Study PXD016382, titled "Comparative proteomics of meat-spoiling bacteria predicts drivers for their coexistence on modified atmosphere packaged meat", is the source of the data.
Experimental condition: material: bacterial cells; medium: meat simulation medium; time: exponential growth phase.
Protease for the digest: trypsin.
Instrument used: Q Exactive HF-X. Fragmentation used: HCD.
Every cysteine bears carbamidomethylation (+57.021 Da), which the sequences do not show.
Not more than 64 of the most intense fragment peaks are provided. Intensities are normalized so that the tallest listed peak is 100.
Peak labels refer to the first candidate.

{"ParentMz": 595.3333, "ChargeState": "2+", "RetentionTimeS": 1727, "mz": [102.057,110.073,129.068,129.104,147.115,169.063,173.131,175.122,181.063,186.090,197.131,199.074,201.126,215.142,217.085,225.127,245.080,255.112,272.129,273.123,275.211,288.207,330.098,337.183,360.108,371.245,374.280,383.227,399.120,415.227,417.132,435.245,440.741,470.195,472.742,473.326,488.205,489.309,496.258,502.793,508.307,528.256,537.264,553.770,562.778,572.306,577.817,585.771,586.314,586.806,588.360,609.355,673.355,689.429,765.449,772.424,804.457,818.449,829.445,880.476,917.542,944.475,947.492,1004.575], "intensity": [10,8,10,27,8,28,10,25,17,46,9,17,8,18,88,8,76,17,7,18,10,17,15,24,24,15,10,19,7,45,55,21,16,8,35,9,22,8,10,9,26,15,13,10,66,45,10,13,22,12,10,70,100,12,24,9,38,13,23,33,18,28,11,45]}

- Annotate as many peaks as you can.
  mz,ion
129.104,y1-H2O
147.115,y1
169.063,b2-NH3
186.090,b2
255.112,b3-H2O
273.123,b3
275.211,y2
374.280,y3
415.227,internal TVDV
489.309,y4
502.793,y9++
689.429,y6
804.457,y7
917.542,y8
1004.575,y9

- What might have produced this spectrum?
  GQSIDTVDVKK
Assignment confidence: 99%
Another precursor seems to contribute: DEDGVTHM(ox)LR (2+), giving y1 175.122, b2 245.080, y2 288.207, b3 360.108, b4 417.132, y3 435.245, y4 572.306, y5 673.355, y6 772.424, y7 829.445, y8 944.475